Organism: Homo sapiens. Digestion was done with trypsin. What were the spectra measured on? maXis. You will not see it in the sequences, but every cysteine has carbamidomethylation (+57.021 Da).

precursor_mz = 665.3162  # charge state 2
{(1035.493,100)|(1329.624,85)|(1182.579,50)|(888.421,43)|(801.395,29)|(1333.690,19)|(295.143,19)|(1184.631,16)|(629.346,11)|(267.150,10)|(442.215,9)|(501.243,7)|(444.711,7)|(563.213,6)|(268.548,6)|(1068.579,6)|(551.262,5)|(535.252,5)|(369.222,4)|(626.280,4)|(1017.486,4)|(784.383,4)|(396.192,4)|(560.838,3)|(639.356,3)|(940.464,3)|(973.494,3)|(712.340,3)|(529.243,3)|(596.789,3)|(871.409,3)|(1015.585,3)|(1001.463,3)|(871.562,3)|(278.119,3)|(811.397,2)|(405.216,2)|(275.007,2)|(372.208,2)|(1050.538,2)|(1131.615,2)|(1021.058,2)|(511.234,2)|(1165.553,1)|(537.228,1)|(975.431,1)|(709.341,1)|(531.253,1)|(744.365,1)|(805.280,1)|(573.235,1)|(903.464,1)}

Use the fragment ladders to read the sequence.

Taking the precursor at m/z 665.3162 with its charge of 2+, we get a neutral mass of 1328.618 Da.

y series, C-terminal end first, starting from the mass of water plus a proton (19.018):
y ion 501.243: +482.225 = a gap, not read here
y ion 629.346: +128.103 = K
y ion 744.365: +115.019 = D
y ion 801.395: +57.030 = G
y ion 888.421: +87.026 = S
y ion 1035.493: +147.072 = F
y ion 1182.579: +147.086 = F
Gap from the last y ion to MH+: 147.05 = F

b ions read from the N-terminal end; the starting point is a proton (1.007):
b2 295.143: +294.136 = a mass that would fit F + F
b3 442.215: +147.072 = F
b4 529.243: +87.028 = S

What the steps support is FFFSGDK<482.225>; they leave the rest open.

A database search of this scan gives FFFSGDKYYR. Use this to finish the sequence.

- YYR: calculated 482.228, observed 482.225
Whole peptide: calculated 1328.619 Da, measured 1328.618.

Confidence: very strong
Peak labels: 1035.493: y8, 1329.624: precursor, 1182.579: y9, 888.421: y7, 801.395: y6, 295.143: b2, 629.346: y4, 267.150: a2, 442.215: b3, 501.243: y3, 444.711: y7++, 1017.486: y8-H2O, 529.243: b4, 871.409: y7-NH3, 511.234: b4-H2O, 1165.553: y9-NH3, 975.431: b8-NH3, 744.365: y5